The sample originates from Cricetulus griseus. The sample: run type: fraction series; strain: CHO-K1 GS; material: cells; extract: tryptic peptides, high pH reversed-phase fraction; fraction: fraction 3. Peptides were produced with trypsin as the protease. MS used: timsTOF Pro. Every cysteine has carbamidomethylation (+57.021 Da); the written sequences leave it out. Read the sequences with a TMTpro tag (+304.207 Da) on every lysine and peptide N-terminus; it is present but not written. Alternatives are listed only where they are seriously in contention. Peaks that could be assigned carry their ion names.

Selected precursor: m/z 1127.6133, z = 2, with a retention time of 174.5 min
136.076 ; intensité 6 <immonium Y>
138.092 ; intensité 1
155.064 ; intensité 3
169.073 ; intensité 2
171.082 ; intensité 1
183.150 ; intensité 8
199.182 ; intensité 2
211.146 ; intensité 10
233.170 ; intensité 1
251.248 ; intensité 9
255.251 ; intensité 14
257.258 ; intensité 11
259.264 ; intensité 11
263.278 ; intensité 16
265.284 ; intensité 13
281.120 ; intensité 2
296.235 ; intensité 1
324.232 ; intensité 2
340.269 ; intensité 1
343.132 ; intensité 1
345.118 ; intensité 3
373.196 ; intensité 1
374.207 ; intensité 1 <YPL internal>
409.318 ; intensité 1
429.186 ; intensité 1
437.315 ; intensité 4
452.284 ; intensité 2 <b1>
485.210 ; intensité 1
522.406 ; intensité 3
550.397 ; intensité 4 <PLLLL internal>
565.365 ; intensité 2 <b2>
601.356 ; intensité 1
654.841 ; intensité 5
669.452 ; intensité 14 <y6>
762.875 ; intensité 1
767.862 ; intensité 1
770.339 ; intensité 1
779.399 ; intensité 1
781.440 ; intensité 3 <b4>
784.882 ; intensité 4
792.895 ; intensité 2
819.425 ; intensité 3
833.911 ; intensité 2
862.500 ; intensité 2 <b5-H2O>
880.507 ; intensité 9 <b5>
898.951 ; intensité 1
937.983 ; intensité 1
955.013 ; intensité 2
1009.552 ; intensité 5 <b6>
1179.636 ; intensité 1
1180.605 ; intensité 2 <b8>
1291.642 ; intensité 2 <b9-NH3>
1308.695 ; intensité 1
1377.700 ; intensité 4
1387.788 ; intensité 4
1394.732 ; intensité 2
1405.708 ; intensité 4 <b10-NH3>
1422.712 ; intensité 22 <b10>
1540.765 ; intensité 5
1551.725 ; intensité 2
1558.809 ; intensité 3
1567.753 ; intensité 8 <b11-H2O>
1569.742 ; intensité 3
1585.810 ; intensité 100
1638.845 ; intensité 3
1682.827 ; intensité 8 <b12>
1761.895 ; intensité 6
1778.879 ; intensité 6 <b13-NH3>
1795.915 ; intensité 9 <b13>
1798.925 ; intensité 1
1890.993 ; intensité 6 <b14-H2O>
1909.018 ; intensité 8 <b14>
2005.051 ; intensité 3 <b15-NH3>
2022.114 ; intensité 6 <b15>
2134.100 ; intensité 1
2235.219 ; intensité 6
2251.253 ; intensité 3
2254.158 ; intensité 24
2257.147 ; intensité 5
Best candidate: FLESVEGNQNYPLLLLT - almost certain
Matched intensity: 29% | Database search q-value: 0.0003 | Protein: Exportin-2 (Cse1l, G3HES3) | Position in protein: 32-48 | Species: Cricetulus griseus | Precursor neutral mass: 2253.212 Da | Cleavage: one end was not made by the enzyme | Residues the ladder does not order: E3-S4, G7-N8, Q9-N10, L16-T17